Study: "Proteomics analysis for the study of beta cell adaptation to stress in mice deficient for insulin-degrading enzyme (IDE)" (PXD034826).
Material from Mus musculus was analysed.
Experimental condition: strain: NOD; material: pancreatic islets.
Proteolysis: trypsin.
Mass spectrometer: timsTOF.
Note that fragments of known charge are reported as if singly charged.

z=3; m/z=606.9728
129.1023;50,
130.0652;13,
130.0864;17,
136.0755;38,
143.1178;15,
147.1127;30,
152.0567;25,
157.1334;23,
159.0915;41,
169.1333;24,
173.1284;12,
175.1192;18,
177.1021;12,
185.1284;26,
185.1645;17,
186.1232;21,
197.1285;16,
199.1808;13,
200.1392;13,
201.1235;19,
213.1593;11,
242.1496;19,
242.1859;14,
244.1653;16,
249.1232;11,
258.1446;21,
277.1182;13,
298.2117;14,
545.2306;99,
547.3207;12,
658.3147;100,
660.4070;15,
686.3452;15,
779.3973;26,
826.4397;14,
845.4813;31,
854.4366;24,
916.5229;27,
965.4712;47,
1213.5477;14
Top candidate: (cam)-RTDDIPVWDQEFLK (prob. 30%)
Observed mass: 1817.897 Da
Assignments: 129.10 y1-H2O, 130.09 y1-NH3, 147.11 y1, 159.09 imm W, 169.13 int(PV-CO), 197.13 int(PV), 242.19 y2-H2O, 249.12 int(EF-CO), 277.12 int(EF), 545.23 b4, 658.31 b5, 686.35 y11-H2O++, 779.40 y6, 826.44 a7, 854.44 b7, 965.47 y7